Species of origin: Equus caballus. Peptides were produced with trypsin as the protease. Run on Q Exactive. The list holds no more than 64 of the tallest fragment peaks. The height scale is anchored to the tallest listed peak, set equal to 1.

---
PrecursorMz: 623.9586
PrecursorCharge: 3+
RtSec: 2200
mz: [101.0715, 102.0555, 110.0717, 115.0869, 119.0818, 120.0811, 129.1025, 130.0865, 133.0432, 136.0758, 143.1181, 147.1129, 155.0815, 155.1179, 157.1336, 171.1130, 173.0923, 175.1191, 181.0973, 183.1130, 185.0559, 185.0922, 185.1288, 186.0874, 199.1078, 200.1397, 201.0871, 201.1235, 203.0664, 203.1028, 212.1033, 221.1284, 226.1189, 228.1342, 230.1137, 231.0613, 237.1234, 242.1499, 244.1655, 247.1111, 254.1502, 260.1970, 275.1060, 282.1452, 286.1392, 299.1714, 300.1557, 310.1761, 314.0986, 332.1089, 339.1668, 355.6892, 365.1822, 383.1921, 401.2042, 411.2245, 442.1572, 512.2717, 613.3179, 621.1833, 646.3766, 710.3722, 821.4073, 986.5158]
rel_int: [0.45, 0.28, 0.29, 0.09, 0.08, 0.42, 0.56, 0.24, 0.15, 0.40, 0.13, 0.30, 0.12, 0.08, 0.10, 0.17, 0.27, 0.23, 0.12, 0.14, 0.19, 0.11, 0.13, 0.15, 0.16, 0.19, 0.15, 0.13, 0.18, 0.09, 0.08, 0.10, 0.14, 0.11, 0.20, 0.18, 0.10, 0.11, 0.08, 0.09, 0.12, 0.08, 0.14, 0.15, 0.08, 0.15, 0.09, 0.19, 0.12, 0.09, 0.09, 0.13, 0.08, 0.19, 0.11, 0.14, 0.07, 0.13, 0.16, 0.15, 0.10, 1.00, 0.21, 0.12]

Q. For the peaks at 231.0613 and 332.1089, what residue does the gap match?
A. It works out to 101.0476, which fits threonine (T) (residue mass 101.0477).

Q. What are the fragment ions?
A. [(710.3722, "y6"), (129.1025, "y1-H2O"), (101.0715, "imm. Q"), (136.0758, "imm. Y"), (147.1129, "y1"), (102.0555, "imm. E"), (130.0865, "y1-NH3"), (821.4073, "y7-NH3"), (310.1761, "y2"), (231.0613, "b2"), (203.0664, "a2"), (613.3179, "y5"), (299.1714, "int LAN"), (133.0432, "imm. C(cam)"), (282.1452, "int PTT-H2O"), (621.1833, "b5"), (411.2245, "y3"), (512.2717, "y4"), (355.6892, "y6^2"), (314.0986, "b3-H2O"), (401.2042, "int PTTT"), (332.1089, "b3"), (300.1557, "int PTT")]

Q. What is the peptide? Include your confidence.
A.
1. DDTEC[+57.0215]LANLQPTTTYK 0.98

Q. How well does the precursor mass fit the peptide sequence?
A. theoretical_mz=623.9560; error=+4.1 ppm.